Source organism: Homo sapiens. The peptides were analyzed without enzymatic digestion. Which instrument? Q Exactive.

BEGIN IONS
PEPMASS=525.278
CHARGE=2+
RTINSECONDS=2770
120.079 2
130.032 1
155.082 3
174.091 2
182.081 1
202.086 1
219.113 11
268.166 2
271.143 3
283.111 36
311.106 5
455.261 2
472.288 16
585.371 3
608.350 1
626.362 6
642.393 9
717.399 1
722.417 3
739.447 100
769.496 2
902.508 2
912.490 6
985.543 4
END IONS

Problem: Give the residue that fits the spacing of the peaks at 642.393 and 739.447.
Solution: With a residue mass of 97.053, proline (P) matches the gap of 97.054.

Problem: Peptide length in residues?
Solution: Length: 9 residues.

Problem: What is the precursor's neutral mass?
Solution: Applying (m/z − 1.00728) × 2 yields 1048.541 Da.

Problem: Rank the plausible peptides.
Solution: {"M[Oxidation]YPGLPSRL": "secure"}

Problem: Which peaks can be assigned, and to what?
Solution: 155.082: internal-PG, 268.166: internal-PGL, 283.111: a2, 311.106: b2, 455.261: y4-NH3, 472.288: y4, 585.371: y5, 608.350: internal-PGLPSR, 642.393: y6, 722.417: y7-NH3, 739.447: y7, 902.508: y8

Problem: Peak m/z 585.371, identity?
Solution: Ion: y5. m/z: 585.371. Corresponds to the last 5 residues (LPSRL), charge 1+.

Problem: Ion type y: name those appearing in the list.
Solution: y4, y5, y6, y7 and y8.

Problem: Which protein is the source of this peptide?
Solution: Actin-related protein 2 (ACTR2, P61160), residues 309 to 317.